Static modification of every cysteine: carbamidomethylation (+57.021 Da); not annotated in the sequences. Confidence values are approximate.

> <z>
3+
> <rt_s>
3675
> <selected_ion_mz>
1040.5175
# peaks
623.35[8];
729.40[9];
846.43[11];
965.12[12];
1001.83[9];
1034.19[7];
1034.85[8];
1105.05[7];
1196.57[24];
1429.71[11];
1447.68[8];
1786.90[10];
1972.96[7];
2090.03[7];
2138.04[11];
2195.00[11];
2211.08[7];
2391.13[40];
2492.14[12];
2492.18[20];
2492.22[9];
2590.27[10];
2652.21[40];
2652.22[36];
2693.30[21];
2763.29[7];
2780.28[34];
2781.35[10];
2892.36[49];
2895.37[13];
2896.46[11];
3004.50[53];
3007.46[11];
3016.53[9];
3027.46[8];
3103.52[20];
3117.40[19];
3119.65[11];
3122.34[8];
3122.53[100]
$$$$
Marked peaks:
y19	2195.00
y21	2391.13
y22	2492.18
y23	2652.21
y24	2780.28
b6	729.40
Candidate sequences:
* IIIQCTPVGTFPHIEDCLDFPFEGVSK: low, 60%
Observed mass: 3118.531 Da

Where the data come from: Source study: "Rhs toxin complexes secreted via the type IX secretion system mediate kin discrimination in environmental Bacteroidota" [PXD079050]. Source organism: Chryseobacterium nematophagum. The sample: material: culture supernatant (secreted proteins); time: overnight culture; extract: TCA precipitation. The peptides result from digestion with trypsin. The spectra were recorded on timsTOF HT.